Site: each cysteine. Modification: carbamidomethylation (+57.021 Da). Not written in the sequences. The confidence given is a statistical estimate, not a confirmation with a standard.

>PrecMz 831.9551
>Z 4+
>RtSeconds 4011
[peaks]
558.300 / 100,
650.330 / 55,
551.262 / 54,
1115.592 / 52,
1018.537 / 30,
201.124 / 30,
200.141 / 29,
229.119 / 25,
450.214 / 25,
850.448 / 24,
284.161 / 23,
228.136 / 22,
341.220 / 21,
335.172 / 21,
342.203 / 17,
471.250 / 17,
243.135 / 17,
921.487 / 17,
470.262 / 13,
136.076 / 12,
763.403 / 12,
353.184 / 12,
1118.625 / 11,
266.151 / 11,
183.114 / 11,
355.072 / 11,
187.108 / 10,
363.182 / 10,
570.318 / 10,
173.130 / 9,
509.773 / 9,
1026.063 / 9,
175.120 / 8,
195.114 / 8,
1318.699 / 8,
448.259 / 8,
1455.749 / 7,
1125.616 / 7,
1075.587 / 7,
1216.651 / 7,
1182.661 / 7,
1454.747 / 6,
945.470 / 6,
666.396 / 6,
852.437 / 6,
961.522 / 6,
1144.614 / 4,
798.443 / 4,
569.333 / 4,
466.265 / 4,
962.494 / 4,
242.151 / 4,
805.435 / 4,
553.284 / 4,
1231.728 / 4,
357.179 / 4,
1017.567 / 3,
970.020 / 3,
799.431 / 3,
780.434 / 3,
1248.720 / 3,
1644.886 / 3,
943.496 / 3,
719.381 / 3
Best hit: NLLEVQTYISILQ[+0.9840]QIIHTTPPASIVTSGMR (35%) / NLLEVQTYISILQQ[+0.9840]IIHTTPPASIVTSGMR (35%) / N[+0.9840]LLEVQTYISILQQIIHTTPPASIVTSGMR (10%)
These differ only in where the modification sits.
From protein: Filensin (BFSP1, Q12934); Location: 179-208
Peak assignments (first sequence): y11++ = 558.300; y6 = 650.330; y5 = 551.262; y11 = 1115.592; y10 = 1018.537; int IS = 201.124; a2 = 200.141; int EV = 229.119; y4 = 450.214; y8 = 850.448; b2 = 228.136; b3 = 341.220; int LEV = 342.203; int LE = 243.135; y9 = 921.487; b4 = 470.262; imm(Y) = 136.076; int PPAS = 353.184; int PPA = 266.151; int IS-H2O = 183.114; y3 = 363.182; int IS-CO = 173.130; y10++ = 509.773; y19++ = 1026.063; y1 = 175.120; int PP = 195.114; y14 13C = 1455.749; y12 = 1216.651; y22++ = 1182.661; y14 = 1454.747; b7 = 798.443; b5 = 569.333; int PPASI = 466.265; int QI = 242.151; int EVQ = 357.179; b7-H2O = 780.434; b14 = 1644.886; b8-H2O = 943.496

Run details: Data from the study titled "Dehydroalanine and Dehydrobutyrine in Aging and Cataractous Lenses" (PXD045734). The biological material was derived from Homo sapiens. Recorded for this sample: material: lens fiber cells; extract: urea-insoluble fraction; lens region: inner nucleus. Protease for the digest: trypsin. Tandem mass spectra were obtained on Q Exactive by means of HCD fragmentation.